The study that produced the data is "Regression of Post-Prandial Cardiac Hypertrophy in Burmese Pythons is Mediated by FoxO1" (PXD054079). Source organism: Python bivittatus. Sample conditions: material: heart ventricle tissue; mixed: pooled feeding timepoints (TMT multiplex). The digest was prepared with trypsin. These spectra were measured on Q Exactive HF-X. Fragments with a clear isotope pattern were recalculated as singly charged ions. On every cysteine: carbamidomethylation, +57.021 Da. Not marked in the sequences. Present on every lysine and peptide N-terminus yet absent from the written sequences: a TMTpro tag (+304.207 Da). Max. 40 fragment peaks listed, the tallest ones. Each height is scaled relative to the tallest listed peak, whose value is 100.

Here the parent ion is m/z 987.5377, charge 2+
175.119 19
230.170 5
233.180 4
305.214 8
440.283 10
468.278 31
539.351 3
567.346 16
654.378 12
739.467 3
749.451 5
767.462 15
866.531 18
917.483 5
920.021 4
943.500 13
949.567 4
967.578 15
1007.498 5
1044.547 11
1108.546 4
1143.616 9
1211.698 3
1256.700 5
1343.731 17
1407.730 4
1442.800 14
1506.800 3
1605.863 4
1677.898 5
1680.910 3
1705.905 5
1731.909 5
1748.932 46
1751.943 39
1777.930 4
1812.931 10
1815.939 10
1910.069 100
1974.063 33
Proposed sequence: YVSLVTPFLVNM[Oxidation]DR
Reliability: almost certain
Mods: oxidation on M12
Chemical formula: C84[13C]7H145N19[15N]2O25S
Calculated monoisotopic mass: 1973.0617 Da
Explained intensity: 53%
Backbone bonds with an ion: 8 of 13
From protein: NAD(P)H oxidoreductase RTN4IP1, mitochondrial (RTN4IP1, A0A9F2NHS3)
Residues: 302-315
Species: Python bivittatus
Stretches of unproven order: P7-F8, L9-D13
Explained peaks: 175.119 y1, 1007.498 y8, 1108.546 y9, 1407.730 y12, 1506.800 y13, 468.278 b1, 567.346 b2, 654.378 b3, 767.462 b4, 866.531 b5, 967.578 b6, 1211.698 b8, 943.500 y8-CH4SO, 1044.547 y9-CH4SO, 1143.616 y10-CH4SO, 1256.700 y11-CH4SO, 1343.731 y12-CH4SO, 1442.800 y13-CH4SO, 749.451 b4-H2O, 949.567 b6-H2O, 440.283 a1, 539.351 a2, 739.467 a4, 1974.063 p, 305.214 whole tag